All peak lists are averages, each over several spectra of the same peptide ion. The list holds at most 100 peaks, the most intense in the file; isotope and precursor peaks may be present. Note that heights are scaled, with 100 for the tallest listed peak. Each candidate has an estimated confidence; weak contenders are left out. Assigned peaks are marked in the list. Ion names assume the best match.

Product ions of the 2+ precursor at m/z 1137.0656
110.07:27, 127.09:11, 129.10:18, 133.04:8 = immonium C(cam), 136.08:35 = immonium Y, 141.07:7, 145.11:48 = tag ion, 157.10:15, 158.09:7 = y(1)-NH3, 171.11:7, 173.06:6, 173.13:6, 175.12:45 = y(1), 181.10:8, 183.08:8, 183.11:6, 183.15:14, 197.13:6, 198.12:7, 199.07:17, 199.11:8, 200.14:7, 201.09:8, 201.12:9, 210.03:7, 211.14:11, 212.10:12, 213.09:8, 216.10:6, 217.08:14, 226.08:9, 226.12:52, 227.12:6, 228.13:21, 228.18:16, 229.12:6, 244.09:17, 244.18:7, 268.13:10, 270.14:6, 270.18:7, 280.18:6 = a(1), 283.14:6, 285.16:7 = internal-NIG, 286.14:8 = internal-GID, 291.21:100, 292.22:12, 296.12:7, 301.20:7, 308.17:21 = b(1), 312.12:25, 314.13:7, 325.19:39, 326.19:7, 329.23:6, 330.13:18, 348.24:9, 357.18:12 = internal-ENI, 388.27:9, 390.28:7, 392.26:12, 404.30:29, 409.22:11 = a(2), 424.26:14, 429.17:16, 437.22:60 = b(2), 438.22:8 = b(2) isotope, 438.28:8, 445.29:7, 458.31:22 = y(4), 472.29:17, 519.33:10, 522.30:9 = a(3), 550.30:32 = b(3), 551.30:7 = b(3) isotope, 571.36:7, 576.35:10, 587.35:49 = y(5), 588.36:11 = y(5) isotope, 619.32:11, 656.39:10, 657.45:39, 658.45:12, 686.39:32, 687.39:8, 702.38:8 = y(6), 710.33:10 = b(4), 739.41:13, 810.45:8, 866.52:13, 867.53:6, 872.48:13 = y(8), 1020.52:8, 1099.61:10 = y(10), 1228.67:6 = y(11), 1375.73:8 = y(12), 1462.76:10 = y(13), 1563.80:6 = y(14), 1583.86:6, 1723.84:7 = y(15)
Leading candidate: [+144.1021]-YEIC[+57.0215]TSFENIGIDEGLLR
P(correct): 0.99
PTMs: an iTRAQ 4-plex tag on the N-terminus and carbamidomethylation on C4
Calculated monoisotopic mass: 2272.1167 Da
Backbone bonds with an ion: 13 of 17
Order not shown by the fragments: N9-I10, G11-I12, G15-L17

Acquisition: Organism: Plasmodium falciparum. Which fragmentation method? HCD.